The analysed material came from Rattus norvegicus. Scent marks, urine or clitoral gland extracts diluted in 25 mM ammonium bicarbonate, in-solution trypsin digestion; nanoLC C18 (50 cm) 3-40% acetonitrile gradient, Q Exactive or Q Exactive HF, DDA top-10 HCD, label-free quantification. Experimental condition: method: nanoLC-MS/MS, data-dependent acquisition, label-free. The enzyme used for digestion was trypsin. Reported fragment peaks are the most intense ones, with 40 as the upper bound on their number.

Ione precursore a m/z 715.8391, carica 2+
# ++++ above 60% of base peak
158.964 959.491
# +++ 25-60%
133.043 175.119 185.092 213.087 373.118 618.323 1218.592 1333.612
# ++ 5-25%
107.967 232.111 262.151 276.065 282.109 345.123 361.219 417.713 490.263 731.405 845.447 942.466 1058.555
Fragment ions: 175.119: y1+ +R, 262.151: y2+ +S, 361.219: y3+ +V, 490.263: y4+ +E, 618.323: y5+ +Q, 731.405: y6+ +L, 845.447: y7+ +N, 959.491: y8+ +N, 1058.555: y9+ +V, 1218.592: y10+ +C(cam), 1333.612: y11+ +D, 213.087: b2+ +PD, 373.118: b3+ +C(cam), 942.466: y8-NH3+, 185.092: a2+, 345.123: a3+, 276.065: internal DC(cam), 133.043: Imm-C(cam)
Top candidate: PDC(cam)VNNLQEVSR
Posterior probability: 99%
Runners-up: none close
Molecular formula: C57H95N19O22S | Precursor error: +1.2 ppm | Cleavages seen: 11 of 11 | Observed mass: 1429.664 Da | Stretches of unproven order: none